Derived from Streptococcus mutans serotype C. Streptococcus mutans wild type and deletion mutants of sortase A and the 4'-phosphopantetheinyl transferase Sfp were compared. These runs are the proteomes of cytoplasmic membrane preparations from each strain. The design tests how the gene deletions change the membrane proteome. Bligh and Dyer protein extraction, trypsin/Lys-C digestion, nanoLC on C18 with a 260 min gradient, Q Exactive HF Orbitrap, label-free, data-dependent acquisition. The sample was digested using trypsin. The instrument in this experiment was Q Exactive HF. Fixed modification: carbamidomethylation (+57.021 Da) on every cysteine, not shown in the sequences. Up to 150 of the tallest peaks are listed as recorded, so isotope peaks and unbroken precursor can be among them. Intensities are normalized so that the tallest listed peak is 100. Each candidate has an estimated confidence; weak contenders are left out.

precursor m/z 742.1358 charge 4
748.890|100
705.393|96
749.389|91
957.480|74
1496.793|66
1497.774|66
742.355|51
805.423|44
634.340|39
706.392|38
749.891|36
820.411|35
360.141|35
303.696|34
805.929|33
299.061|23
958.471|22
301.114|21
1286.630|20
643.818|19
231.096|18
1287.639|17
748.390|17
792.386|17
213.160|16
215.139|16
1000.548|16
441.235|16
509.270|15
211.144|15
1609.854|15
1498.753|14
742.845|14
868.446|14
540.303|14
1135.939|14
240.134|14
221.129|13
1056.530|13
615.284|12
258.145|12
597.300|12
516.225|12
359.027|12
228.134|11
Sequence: GVTEEVATVADGQVLPITQ(deam)VHDPVFSQK 85%
Modified residues: deamidation on Q19
Formula: C131H209N33O45
Precursor error: +2.0 ppm
Intensity explained: 72%
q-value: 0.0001
Ion assignments: 509.27 [y4]; 705.39 [y6]; 820.41 [y7]; 1056.53 [y9]; 1286.63 [y11]; 643.82 [y11++]; 1496.79 [y13]; 748.89 [y13++]; 1609.85 [y14]; 805.42 [y14++]; 258.15 [b3]; 516.23 [b5]; 615.28 [b6]; 957.48 [b10]; 240.13 [b3-H2O]; 868.45 [b9-H2O]; 211.14 [int LP]; 213.16 [int VL]; 215.14 [int IT]; 228.13 [int QV]; 231.10 [int TE]; 301.11 [int DGQ]; 360.14 [int TEE]; 441.24 [int PITQ(deam)]; 540.30 [int PITQ(deam)V]; 706.39 [y6 isotope]; 749.39 [y13++ isotope]; 749.89 [y13++ 2nd isotope]; 805.93 [y14++ isotope]; 1287.64 [y11 isotope]